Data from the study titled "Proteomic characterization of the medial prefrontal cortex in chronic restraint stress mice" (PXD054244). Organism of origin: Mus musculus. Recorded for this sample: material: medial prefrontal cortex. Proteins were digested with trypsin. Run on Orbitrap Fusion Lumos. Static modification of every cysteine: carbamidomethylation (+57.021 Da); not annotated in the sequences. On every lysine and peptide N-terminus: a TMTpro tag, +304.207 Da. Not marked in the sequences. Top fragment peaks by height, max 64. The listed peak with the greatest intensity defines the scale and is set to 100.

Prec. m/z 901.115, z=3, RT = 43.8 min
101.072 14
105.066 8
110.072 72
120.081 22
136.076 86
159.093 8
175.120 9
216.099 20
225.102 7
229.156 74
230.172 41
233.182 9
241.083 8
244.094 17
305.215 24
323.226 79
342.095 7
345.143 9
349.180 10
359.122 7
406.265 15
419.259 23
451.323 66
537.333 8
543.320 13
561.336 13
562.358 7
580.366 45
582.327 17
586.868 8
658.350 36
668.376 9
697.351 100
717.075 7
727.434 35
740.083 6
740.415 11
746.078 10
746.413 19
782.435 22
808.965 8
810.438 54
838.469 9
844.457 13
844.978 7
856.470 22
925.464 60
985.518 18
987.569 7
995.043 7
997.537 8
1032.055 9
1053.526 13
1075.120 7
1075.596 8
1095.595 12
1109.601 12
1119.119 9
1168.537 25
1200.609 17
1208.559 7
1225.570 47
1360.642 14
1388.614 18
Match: NYDLDQDGYISQEEFEK
Assignment confidence: secure, 99%
Formula: C107[13C]14H179N23[15N]4O42
Explained intensity: 56%
Cleavages seen: 15 of 16
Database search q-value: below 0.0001
Organism: Mus musculus
Neutral mass: 2700.323 Da
Residues whose order the peaks leave open: S11-Q12
Ion assignments:
y1+ +K	451.323
y2+ +E	580.366
y3+ +F	727.434
y4+ +E	856.470
y5+ +E	985.518
y7+ +SQ	1200.609
b1+ +N	419.259
b2+ +Y	582.327
b3+ +D	697.351
b4+ +L	810.438
b5+ +D	925.464
b6+ +Q	1053.526
b7+ +D	1168.537
b8+ +G	1225.570
b9+ +Y	1388.614
y2-H2O+	562.358
y4-H2O+	838.469
b8-NH3+	1208.559
a9+	1360.642
internal SQ	216.099
internal DQ	244.094
internal SQE	345.143
internal DQD	359.122
imm. Q	101.072
imm. F	120.081
imm. Y	136.076
tag ion	305.215